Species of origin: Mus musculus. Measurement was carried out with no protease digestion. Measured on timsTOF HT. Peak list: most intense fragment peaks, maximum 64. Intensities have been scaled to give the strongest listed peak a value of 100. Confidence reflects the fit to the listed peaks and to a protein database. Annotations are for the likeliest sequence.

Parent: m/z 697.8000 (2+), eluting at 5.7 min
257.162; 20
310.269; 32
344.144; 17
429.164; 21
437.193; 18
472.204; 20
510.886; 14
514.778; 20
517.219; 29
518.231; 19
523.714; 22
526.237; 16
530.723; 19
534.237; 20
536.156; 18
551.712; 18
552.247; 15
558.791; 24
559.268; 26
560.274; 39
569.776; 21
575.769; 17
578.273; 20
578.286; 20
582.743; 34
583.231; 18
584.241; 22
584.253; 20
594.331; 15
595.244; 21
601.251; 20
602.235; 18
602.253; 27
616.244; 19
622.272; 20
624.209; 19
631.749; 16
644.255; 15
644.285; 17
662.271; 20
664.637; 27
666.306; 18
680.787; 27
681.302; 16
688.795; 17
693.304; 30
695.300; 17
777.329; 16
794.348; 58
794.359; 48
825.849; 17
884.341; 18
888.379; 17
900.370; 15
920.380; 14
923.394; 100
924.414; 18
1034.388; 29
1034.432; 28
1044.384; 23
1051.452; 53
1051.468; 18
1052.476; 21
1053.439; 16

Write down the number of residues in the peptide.
The peptide is 12 residues long.

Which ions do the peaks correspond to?
y5 at 578.273 | y6 at 693.304 | y7 at 794.348 | y8 at 923.394 | y9 at 1051.452 | y9²⁺ at 526.237 | y10²⁺ at 575.769 | b3 at 344.144 | b4 at 472.204 | b5 at 601.251 | y5-H2O at 560.274 | y7-NH3 at 777.329 | y9-NH3 at 1034.432 | y9-H2O²⁺ at 517.219 | b5-H2O at 583.231 | b8-H2O at 900.370 | b11-H2O²⁺ at 622.272 | precursor-H2O²⁺ at 688.795

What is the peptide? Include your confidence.
EDVQETDTSQKD
Estimated confidence: high

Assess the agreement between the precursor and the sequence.
From the calculated m/z, 697.7995, an error of +0.7 ppm follows.

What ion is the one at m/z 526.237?
At m/z 526.237: y9²⁺, corresponding to the last 9 residues (QETDTSQKD), charge 2+.

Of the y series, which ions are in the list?
y5, y6, y7, y8, y9 and y10.

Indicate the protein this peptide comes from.
Alpha-1-antitrypsin 1-1 (Serpina1a, P07758), residues 25 to 36; the same sequence is also encoded elsewhere (other genes: 4).